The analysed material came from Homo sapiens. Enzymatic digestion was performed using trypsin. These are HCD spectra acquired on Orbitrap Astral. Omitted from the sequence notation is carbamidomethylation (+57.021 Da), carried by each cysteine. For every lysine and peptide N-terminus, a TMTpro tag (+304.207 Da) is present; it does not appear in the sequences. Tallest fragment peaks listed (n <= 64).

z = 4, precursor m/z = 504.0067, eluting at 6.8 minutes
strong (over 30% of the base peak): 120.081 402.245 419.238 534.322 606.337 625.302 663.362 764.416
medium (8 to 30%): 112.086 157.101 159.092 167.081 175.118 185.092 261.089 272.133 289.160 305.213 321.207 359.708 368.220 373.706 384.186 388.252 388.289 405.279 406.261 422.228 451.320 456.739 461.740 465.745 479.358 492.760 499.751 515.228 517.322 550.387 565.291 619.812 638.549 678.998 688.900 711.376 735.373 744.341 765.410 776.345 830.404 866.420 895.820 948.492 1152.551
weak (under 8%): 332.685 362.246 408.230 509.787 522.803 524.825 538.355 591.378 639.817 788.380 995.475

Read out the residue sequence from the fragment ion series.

Precursor m/z 504.0067, charge 4+, neutral mass 2011.998 Da.

y-ion series, C-terminus onward, starting at 19.018 (water plus a proton):
y1 175.118: +156.100 = R
y2 289.160: +114.042 = N
y3 402.245: +113.085 = L/I
y5 606.337: +204.092 = a gap, perhaps F + G
y6 735.373: +129.036 = E
y7 866.420: +131.047 = M
y ion 1152.551: +286.131 = an open gap
How far from the last y ion to MH+? 860.45 = an open gap

b ions: N-terminus first, starting mass one proton (1.007):
b1 406.261: +405.254 = T with the terminal +304.21
b2 534.322: +128.061 = Q
b3 663.362: +129.040 = E
b4 764.416: +101.054 = T
b6 948.492: +184.076 = a gap, perhaps P + S

b 764.416 plus y 1152.551 differs from the neutral mass plus two protons by 97.05 = P
b 948.492 plus y 1152.551 differs from the neutral mass plus two protons by 87.03 = S
b 948.492 plus y 866.420 differs from the neutral mass plus two protons by 199.10 = a gap, perhaps A + Q

From these steps alone: TQETPS[199.10]ME[204.092]LNR. Any L could be I.

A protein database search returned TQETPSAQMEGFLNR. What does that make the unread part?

AQ accounts for the 199.10 gap (calc. 199.096).
GF accounts for the 204.092 gap (calc. 204.090).
Peptide mass: 2011.996 Da (calculated).

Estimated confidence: 0.99
Peak assignments: 112.086 (imm(R-NH3)); 120.081 (imm(F)); 167.081 (int(PS-H2O)); 175.118 (y1+); 185.092 (int(PS)); 261.089 (int(ME)); 272.133 (y2-NH3+); 289.160 (y2+); 305.213 (intact tag); 384.186 (int(PSAQ)); 402.245 (y3+); 406.261 (b1+); 499.751 (prec-NH3++++); 515.228 (int(PSAQM)); 534.322 (b2+); 606.337 (y5+); 625.302 (y11++); 663.362 (b3+); 735.373 (y6+); 764.416 (b4+); 866.420 (y7+); 948.492 (b6+); 1152.551 (y10+)